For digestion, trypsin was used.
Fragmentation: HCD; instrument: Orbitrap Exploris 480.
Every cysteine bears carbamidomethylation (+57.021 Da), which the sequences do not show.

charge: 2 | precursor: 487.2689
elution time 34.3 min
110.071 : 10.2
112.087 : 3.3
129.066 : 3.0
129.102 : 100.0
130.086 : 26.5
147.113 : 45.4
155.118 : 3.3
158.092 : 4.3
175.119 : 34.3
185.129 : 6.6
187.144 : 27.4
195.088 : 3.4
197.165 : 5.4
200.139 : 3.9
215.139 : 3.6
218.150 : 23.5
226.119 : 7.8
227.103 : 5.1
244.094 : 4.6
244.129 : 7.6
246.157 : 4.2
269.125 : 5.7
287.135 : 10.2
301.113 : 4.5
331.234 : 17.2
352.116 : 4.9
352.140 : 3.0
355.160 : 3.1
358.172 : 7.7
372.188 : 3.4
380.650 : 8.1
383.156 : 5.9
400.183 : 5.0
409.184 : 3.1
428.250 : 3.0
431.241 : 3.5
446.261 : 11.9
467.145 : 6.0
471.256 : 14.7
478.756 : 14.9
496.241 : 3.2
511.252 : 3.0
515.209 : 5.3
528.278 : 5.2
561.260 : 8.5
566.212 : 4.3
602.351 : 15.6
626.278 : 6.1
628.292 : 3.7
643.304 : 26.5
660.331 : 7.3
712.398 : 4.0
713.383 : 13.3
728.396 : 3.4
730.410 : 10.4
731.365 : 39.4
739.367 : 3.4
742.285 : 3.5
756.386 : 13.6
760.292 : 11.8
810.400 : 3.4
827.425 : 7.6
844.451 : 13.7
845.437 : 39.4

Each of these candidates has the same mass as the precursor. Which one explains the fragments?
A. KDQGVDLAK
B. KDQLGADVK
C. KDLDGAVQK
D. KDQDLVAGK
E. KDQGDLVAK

Choose A, KDQGVDLAK. How many b and y ions match? 13 for A, 7 for B, 5 for C, 7 for D and 9 for E.

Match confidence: firm, 99%
Peak assignments: y(1)-18 at 129.102; y(1)-17 at 130.086; y(1) at 147.113; int LA at 185.129; y(2)-18 at 200.139; y(2) at 218.150; b(2)-18 at 226.119; b(2)-17 at 227.103; int DQ at 244.094; b(2) at 244.129; int DQG at 301.113; y(3) at 331.234; b(3)-17 at 355.160; b(3) at 372.188; int DQGV at 400.183; y(4)-18 at 428.250; y(4) at 446.261; p-17^2+ at 478.756; b(5)-17 at 511.252; b(5) at 528.278; y(6) at 602.351; b(6)-17 at 626.278; b(6) at 643.304; y(7)-18 at 712.398; y(7)-17 at 713.383; a(7) at 728.396; y(7) at 730.410; b(7)-17 at 739.367; b(7) at 756.386; b(8)-17 at 810.400; b(8) at 827.425; y(8) at 845.437